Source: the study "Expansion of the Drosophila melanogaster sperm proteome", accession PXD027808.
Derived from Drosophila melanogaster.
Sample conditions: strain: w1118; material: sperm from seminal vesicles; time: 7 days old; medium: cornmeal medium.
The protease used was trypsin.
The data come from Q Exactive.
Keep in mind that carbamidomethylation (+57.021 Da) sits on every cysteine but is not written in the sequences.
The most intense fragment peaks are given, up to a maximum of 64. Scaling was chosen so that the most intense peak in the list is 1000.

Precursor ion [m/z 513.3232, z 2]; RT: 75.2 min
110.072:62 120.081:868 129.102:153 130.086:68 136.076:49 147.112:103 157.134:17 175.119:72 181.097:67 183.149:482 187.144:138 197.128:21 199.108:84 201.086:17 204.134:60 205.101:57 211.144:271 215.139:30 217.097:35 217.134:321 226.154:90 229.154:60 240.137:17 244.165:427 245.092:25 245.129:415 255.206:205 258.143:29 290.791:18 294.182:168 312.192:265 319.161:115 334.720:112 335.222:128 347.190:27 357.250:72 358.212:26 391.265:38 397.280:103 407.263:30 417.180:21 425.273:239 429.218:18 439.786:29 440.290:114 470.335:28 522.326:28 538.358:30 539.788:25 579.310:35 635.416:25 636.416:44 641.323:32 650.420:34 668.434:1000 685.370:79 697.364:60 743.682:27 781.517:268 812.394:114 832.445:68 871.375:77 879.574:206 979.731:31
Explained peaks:
668.434 y6
120.081 imm F
183.149 internal PL-CO
244.165 y2
245.129 b2
217.134 a2
211.144 internal PL
781.517 y7
312.192 internal LPT
425.273 internal LPTI
294.182 internal LPT-H2O
129.102 y1-H2O
187.144 internal TI-CO
334.720 y6^2+
147.112 y1
226.154 y2-H2O
199.108 internal PT
357.250 y3
130.086 y1-NH3
181.097 internal PT-H2O
391.265 y7^2+
650.420 y6-H2O
215.139 internal TI
439.786 y8^2+
522.326 internal PLPTI
470.335 y4
358.212 b3
635.416 internal PLPTIL
197.128 internal TI-H2O
Top candidate: FPLPTILPK [99%]
Elemental formula: C52H84N10O11 | Precursor error: -0.2 ppm | Bonds covered: 7 of 8 | Stretches of unproven order: P4-T5